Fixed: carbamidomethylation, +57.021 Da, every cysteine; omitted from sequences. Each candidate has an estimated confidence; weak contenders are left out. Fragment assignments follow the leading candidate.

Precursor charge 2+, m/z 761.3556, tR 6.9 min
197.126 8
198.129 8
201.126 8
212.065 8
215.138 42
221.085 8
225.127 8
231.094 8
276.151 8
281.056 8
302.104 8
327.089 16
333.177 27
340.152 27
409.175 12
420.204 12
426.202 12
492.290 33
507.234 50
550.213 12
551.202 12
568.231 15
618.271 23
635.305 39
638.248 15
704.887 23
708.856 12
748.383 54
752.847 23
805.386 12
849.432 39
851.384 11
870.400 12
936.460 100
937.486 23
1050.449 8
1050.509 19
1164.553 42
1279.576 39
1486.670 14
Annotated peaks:
276.151 → y2
333.177 → y3
420.204 → y4
507.234 → y5
635.305 → y6
748.383 → y7
849.432 → y8
936.460 → y9
1050.509 → y10
1164.553 → y11
1279.576 → y12
618.271 → y6-NH3
225.127 → b2-H2O
340.152 → b3-H2O
568.231 → b5-H2O
870.400 → b8-NH3
215.138 → a2
752.847 → precursor-NH3++
Matches:
  EIDNNSTLQSSGEK	confident, 99%
Modified residues: none
Elemental formula: C60H100N18O28
Calculated mass: 1520.6954 Da
Mass error: +0.8 ppm
Intensity explained: 68%
Bonds covered: 11 of 13
Observed mass: 1520.697 Da

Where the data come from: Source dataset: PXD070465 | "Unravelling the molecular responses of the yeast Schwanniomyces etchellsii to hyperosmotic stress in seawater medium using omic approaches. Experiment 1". Schwanniomyces etchellsii was grown in freshwater-based (YPD) or seawater-based (SW-YPD) medium and sampled at different growth stages. Proteomes were compared to find molecular features behind its halotolerance. Experimental condition: organism: Schwanniomyces etchellsii; strain: CECT 11406; material: yeast cells. Digestion protease: trypsin. The spectra were recorded on TripleTOF 6600+.